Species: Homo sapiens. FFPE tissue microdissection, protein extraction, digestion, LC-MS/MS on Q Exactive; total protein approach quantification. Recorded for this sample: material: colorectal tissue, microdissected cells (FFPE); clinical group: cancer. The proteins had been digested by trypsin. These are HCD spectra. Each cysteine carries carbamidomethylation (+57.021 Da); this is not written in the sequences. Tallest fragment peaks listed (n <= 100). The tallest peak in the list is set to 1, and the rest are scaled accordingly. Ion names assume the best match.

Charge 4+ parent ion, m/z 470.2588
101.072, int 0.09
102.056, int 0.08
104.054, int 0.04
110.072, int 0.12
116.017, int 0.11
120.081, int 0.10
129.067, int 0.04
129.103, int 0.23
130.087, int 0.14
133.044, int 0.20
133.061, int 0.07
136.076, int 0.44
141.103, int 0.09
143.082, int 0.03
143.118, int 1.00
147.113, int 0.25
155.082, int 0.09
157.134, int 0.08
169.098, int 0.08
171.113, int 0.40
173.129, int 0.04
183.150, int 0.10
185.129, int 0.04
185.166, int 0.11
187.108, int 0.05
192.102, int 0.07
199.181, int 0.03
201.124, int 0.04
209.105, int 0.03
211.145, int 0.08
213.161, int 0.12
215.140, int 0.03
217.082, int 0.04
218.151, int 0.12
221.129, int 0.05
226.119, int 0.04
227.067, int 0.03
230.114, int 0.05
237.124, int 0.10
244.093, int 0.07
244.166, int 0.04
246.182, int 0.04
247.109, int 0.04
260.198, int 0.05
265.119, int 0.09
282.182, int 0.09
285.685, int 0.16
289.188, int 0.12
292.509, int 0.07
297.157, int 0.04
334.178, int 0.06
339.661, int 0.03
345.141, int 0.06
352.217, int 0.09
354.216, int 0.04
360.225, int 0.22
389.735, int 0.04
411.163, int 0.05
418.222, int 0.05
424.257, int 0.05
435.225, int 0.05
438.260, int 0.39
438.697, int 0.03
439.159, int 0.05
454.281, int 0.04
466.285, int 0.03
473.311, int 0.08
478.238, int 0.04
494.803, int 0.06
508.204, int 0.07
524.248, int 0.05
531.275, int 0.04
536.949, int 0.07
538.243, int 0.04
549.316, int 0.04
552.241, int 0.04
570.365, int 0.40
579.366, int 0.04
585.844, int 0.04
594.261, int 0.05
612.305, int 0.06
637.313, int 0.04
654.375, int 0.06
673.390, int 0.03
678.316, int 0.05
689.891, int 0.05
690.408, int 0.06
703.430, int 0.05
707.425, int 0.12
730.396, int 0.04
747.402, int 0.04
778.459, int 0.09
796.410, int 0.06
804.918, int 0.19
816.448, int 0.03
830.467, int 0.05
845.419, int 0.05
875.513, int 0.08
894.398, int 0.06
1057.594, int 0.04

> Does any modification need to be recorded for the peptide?
Yes, namely deamidation on N4.

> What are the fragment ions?
mz,ion
147.113,y1 +K
246.182,y2 +V
816.448,y6
1057.594,y8 +LQ
585.844,y9^2 +L
654.375,y10^2 +H
689.891,y11^2 +A
747.402,y12^2 +D
804.918,y13^2 +N[Deamidated]
536.949,y13^3
171.113,b2 +VA
129.103,y1-18
130.087,y1-17
796.410,y13-17^2
143.118,a2
439.159,N[Deamidated]DAH internal
101.072,imm Q
110.072,imm H
136.076,imm Y

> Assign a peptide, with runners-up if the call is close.
VAVN[Deamidated]DAHLLQYNHRVK (firm)
Apparently also in the isolation window: LSHEGPGSELPAGALYRK (4+), giving b2 201.124, b5 524.248, y4 579.366, y6 707.425, y7 778.459, y8 875.513, b9 894.398